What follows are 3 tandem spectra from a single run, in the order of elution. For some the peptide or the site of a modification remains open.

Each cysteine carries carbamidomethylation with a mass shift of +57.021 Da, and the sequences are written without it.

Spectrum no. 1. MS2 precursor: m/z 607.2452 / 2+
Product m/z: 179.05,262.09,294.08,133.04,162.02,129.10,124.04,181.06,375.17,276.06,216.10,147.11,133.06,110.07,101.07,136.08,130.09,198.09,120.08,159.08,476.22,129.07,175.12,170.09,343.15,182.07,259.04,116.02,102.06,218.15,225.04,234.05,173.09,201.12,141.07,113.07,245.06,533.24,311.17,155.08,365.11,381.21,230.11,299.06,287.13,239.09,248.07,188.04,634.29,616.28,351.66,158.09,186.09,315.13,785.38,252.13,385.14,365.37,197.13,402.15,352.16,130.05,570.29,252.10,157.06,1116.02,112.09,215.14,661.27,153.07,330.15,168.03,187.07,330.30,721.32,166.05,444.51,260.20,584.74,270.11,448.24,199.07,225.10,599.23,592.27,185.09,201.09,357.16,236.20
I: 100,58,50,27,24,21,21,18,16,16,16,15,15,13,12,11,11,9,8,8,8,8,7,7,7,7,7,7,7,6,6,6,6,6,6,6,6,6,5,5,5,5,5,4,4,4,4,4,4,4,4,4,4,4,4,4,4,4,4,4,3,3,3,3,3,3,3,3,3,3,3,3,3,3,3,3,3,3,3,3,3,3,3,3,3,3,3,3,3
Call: NM(ox)ITGTSQADC (99%)
Intensity explained: 45%
Assigned peaks:
mz,ion
101.07,imm(Q)
133.04,imm(C(cam))
179.05,y1
198.09,b2-CH4SO
245.06,b2-NH3
262.09,b2
276.06,y2-H2O
287.13,SQA internal
294.08,y2
311.17,b3-CH4SO
315.13,QAD internal
357.16,b3-H2O
365.11,y3
375.17,b3
476.22,b4
533.24,b5
570.29,b6-CH4SO
616.28,b6-H2O
634.29,b6
721.32,b7
785.38,b8-CH4SO

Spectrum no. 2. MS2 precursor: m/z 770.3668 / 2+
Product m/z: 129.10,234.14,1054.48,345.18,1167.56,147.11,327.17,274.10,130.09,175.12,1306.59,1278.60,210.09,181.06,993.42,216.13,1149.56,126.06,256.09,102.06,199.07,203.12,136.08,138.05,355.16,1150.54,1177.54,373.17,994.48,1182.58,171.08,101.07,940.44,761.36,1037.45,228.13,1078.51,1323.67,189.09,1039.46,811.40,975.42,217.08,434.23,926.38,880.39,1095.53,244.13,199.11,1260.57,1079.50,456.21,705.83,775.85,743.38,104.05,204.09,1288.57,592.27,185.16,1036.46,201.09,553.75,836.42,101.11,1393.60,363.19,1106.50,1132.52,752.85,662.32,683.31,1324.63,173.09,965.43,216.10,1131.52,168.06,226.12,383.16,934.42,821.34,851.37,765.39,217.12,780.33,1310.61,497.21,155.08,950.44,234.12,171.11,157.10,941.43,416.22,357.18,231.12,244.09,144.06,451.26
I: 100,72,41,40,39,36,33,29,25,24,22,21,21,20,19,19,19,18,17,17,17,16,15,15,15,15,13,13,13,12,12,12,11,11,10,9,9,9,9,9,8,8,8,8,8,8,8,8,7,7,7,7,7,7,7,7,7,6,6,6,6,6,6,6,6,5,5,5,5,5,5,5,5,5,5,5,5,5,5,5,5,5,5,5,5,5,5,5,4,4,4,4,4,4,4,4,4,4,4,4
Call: ESGVINEQNLAESK with a sodium ion in place of a proton (+21.982 Da) (unlocalised) (45%); or ESGVINEQNIAESK and a sodium ion in place of a proton (+21.982 Da), position not fixed by the fragments (45%)
Assigned peaks, taking the likeliest candidate:
mz,ion
101.07,imm(Q)
101.11,imm(K)
102.06,a1
129.10,y1-H2O
130.09,y1-NH3
147.11,y1
157.10,GV internal
173.09,AE-CO internal
189.09,a2
199.07,b2-H2O
201.09,AE internal
216.13,y2-H2O
217.08,b2
217.12,y2-NH3
226.12,SGV-H2O internal
228.13,IN internal
234.14,y2
244.13,SGV internal
256.09,b3-H2O
274.10,b3
345.18,y3-H2O
355.16,b4-H2O
363.19,y3
373.17,b4
416.22,y4-H2O
434.23,y4
662.32,y12++
705.83,y13++
761.36,precursor-H2O++
940.44,y8
965.43,a9
975.42,b9-H2O
993.42,b9
1036.46,y9-H2O
1037.45,y9-NH3
1054.48,y9
1078.51,a10
1106.50,b10
1149.56,y10-H2O
1150.54,y10-NH3
1167.56,y10
1177.54,b11
1278.60,a12
1288.57,b12-H2O
1306.59,b12
1323.67,y12
1393.60,b13

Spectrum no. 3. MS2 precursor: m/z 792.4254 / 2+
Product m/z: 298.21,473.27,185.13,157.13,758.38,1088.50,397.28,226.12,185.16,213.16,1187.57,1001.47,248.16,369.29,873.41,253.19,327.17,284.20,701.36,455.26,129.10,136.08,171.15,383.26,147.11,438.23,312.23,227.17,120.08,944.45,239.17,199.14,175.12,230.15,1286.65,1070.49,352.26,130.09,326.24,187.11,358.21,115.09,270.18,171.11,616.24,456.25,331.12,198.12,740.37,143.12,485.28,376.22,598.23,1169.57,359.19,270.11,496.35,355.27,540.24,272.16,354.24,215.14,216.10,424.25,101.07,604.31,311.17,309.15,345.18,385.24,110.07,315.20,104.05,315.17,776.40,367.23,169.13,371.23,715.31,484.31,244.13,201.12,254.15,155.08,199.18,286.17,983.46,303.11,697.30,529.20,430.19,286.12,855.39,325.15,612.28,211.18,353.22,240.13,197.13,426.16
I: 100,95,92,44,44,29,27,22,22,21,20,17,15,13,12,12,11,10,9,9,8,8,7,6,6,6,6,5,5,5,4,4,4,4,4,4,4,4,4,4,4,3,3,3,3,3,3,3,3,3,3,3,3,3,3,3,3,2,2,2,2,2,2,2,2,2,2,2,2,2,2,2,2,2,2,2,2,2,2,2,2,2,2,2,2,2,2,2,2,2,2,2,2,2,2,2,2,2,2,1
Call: AILVVSGADGPMPQTK (99%)
Intensity explained: 83%
Assigned peaks:
mz,ion
101.07,imm(Q)
104.05,imm(M)
129.10,y1-H2O
130.09,y1-NH3
147.11,y1
155.08,GP internal
157.13,a2
171.15,VV-CO internal
185.13,b2
185.16,LV-CO internal
187.11,VS internal
198.12,PQ-CO internal
199.14,VV internal
199.18,IL-CO internal
213.16,LV internal
216.10,SGA internal
226.12,PQ internal
227.17,IL internal
230.15,y2-H2O
244.13,VSG internal
248.16,y2
270.11,DGP internal
286.12,GPM internal
286.17,VVS internal
298.21,b3
309.15,PQT-H2O internal
312.23,LVV internal
315.17,VSGA internal
326.24,ILV internal
327.17,PQT internal
331.12,SGAD internal
358.21,y3-H2O
359.19,y3-NH3
369.29,a4
376.22,y3
397.28,b4
455.26,y4-H2O
473.27,y4
496.35,b5
604.31,y5
701.36,y6
740.37,y7-H2O
758.38,y7
873.41,y8
944.45,y9
983.46,y10-H2O
1001.47,y10
1070.49,y11-H2O
1088.50,y11
1169.57,y12-H2O
1187.57,y12
1286.65,y13

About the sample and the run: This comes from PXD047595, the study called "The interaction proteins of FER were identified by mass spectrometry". The analysed material came from Arabidopsis thaliana. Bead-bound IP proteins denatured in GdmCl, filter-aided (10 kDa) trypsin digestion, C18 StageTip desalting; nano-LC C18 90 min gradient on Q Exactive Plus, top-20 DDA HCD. Sample conditions: genotype: FER-GFP transgenic; treatment: FER-GFP pull-down. The digestion used trypsin. Instrument: Q Exactive Plus, HCD.